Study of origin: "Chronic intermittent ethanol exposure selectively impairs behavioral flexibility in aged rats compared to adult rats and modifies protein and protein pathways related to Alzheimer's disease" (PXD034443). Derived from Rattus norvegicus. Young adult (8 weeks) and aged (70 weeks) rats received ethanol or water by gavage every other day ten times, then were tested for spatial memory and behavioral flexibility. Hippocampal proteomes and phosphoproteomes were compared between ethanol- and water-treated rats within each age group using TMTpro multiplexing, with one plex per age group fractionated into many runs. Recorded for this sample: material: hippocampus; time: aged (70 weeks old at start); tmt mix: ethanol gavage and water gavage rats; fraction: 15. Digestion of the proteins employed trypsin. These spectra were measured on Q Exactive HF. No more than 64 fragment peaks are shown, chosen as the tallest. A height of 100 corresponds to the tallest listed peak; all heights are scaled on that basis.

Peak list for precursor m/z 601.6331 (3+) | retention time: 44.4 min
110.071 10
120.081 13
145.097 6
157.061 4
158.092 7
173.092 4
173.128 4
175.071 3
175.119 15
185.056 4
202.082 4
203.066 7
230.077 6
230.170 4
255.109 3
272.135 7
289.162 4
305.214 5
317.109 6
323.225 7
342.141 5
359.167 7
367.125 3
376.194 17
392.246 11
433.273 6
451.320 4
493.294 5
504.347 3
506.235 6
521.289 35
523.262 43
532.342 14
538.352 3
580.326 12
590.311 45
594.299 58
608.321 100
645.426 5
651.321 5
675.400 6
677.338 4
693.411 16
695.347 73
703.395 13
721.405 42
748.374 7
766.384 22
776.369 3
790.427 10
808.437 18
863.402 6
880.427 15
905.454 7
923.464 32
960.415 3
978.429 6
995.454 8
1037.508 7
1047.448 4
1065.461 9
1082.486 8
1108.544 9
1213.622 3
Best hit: [TMTpro]-SESLSDNATAFSNR
Confidence: 99%
Alternative assignments: none found
Intensity explained: 88%; From protein: Vesicle-associated membrane protein 4 (Vamp4, A0ABK0M2V9); Taxon: Rattus norvegicus; Observed mass: 1801.877 Da
Interpreted peaks:
120.081: imm F
145.097: AT-CO internal
158.092: y1-NH3
173.092: AT internal
175.071: SD-CO internal
175.119: y1
185.056: SD-H2O internal
202.082: SN internal
203.066: SD internal
230.077: DN internal
272.135: y2-NH3
289.162: y2
305.214: cleaved tag
317.109: SDN internal
359.167: y3-NH3
376.194: y3
392.246: b1
493.294: a2
506.235: y4-NH3
521.289: b2
523.262: y4
580.326: a3
590.311: b3-H2O
594.299: y5
608.321: b3
677.338: y6-H2O
693.411: a4
695.347: y6
703.395: b4-H2O
721.405: b4
748.374: y7-H2O
766.384: y7
790.427: b5-H2O
808.437: b5
863.402: y8-NH3
880.427: y8
905.454: b6-H2O
923.464: b6
978.429: y9-NH3
995.454: y9
1037.508: b7
1065.461: y10-NH3
1082.486: y10
1108.544: b8